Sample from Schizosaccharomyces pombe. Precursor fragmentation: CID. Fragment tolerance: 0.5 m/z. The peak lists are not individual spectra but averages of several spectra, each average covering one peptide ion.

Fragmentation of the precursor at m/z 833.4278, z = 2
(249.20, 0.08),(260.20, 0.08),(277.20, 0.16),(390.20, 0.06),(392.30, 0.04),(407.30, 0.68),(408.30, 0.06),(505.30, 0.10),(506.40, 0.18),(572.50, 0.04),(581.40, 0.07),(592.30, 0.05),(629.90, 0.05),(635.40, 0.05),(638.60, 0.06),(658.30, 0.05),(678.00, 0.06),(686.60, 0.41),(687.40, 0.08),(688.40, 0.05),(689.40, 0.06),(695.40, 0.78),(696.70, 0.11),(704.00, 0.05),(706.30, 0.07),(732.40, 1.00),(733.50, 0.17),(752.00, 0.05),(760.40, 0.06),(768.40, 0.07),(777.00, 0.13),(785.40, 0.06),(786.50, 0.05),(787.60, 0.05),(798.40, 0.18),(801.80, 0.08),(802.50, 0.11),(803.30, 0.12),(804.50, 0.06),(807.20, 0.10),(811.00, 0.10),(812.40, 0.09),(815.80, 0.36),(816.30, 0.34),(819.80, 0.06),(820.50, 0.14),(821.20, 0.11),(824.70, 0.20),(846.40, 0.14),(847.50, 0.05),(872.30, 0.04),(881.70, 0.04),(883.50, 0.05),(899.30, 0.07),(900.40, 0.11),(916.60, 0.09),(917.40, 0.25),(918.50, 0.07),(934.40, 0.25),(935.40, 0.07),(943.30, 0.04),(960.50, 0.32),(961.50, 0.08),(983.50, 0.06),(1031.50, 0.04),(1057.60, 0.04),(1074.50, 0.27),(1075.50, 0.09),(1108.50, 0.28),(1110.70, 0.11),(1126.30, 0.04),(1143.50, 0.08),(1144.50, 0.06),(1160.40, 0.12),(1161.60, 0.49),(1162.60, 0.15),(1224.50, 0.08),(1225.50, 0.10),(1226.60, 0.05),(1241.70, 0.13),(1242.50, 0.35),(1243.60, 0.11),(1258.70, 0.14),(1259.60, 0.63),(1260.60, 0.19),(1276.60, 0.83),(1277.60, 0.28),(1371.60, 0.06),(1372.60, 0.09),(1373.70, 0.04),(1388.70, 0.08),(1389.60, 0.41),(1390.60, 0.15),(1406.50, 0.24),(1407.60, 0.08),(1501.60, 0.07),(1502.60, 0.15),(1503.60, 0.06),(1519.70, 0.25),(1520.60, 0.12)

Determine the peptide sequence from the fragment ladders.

A precursor at m/z 833.4278 with charge 2+ means a neutral mass of 1664.841 Da.

y ions: C-terminus first, starting mass water plus a proton (19.018):
y2 260.20: +241.18 = a gap that could be K/Q + L/I
y3 407.30: +147.10 = F
y4 506.40: +99.10 = V
y5 635.40: +129.00 = E
y6 732.40: +97.00 = P
y7 846.40: +114.00 = N
y8 960.50: +114.10 = N
y9 1074.50: +114.00 = N
y10 1161.60: +87.10 = S
y11 1276.60: +115.00 = D
y12 1389.60: +113.00 = L/I
Last y -> MH+ (whole peptide): 276.25 = a gap that could be E + F, or E + M(+15.99), or L/I + Y

From a start of one proton (1.007), the b ions read from the N-terminal end:
b2 277.20: +276.19 = a gap that could be E + F, or E + M(+15.99), or L/I + Y
b4 505.30: +228.10 = a gap that could be D + L/I, or E + V, or M + P, or N + N
b5 592.30: +87.00 = S
b6 706.30: +114.00 = N
b7 820.50: +114.20 = N
b8 934.40: +113.90 = N
b9 1031.50: +97.10 = P
b10 1160.40: +128.90 = E
b11 1259.60: +99.20 = V
b12 1406.50: +146.90 = F
b13 1519.70: +113.20 = L/I
Remainder from the last b ion to MH+ minus water: 128.14 = K/Q

The steps fix [276.19]LDSNNNPEVFL(K/Q), where a mass stands for residues that they leave open. L = Leu or Ile.

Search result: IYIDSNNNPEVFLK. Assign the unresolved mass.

Gap 276.19 -> IY (276.147)
Peptide mass: 1664.841 Da (calculated).

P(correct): 99%
Peak labels:
- y6, 732.40
- y11, 1276.60
- y12(2+), 695.40
- y3, 407.30
- b11, 1259.60
- y10, 1161.60
- y12, 1389.60
- b11-NH3, 1242.50
- y8, 960.50
- y11 13C, 1277.60
- y9, 1074.50
- b13, 1519.70
- b8-NH3, 917.40
- b8, 934.40
- b12, 1406.50
- parent-H2O(2+), 824.70
- b11 13C, 1260.60
- y4, 506.40
- y6 13C, 733.50
- b2, 277.20
- y12 13C, 1390.60
- y10 13C, 1162.60
- b7, 820.50
- y7, 846.40
- y13(2+), 777.00
- b7-NH3, 803.30
- b13 13C, 1520.60
- b10, 1160.40
- b11-NH3 13C, 1243.60
- b4, 505.30
- y9 13C, 1075.50
- b10-NH3, 1143.50
- b12-H2O, 1388.70
- a2, 249.20
- b12 13C, 1407.60
- y8 13C, 961.50
- y2, 260.20
- b6, 706.30
- b8-NH3 13C, 918.50
- b8 13C, 935.40
- y10(2+), 581.40
- y12-H2O, 1371.60
- b6-NH3, 689.40
- y3 13C, 408.30
- y7 13C, 847.50
- y5, 635.40
- b5, 592.30
- y9-NH3, 1057.60
- b9, 1031.50